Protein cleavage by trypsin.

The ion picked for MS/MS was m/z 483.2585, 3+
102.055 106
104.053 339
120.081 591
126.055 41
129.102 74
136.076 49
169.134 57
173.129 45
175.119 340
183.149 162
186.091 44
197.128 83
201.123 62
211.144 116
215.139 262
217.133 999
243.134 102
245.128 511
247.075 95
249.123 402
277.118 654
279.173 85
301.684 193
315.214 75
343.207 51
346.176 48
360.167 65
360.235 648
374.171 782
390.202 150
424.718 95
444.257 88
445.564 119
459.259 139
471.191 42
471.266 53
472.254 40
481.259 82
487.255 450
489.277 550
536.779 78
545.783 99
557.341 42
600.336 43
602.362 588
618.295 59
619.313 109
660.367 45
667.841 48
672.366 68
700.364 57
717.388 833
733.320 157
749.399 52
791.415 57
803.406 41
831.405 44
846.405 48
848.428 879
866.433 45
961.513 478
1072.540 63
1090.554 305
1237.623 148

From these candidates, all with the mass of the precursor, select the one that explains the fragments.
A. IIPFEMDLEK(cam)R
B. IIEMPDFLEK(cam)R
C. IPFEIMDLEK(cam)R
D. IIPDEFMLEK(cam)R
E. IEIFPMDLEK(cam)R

IPFEIMDLEK(cam)R, labeled C. Looking at matched b and y ions, we get 11 for A, 10 for B, 19 for C, 7 for D and 12 for E.

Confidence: 90%
Explained peaks:
int(PF-28): 217.133
y6: 848.428
y5: 717.388
int(PFE): 374.171
int(FE): 277.118
y2: 360.235
imm. F: 120.081
y4: 602.362
y3: 489.277
int(PF): 245.128
y7: 961.513
b4: 487.255
int(FE-28): 249.123
y1: 175.119
imm. M: 104.053
y8: 1090.554
int(EI-28): 215.139
y4^2+: 301.684
a2: 183.149
int(PFEIMD): 733.320
int(FEI): 390.202
y9: 1237.623
a4: 459.259
y10^3+: 445.564
b2: 211.144
y9^2+: 619.313
imm. E: 102.055
int(EI): 243.134
y8^2+: 545.783
int(MD): 247.075
y6^2+: 424.718
y7^2+: 481.259
y8-18^2+: 536.779
y8-18: 1072.540
int(PFEIM): 618.295
y5-17: 700.364
y3-18: 471.266
y2-17: 343.207
y10^2+: 667.841
b7: 846.405
y6-17: 831.405
b5: 600.336
y3-17: 472.254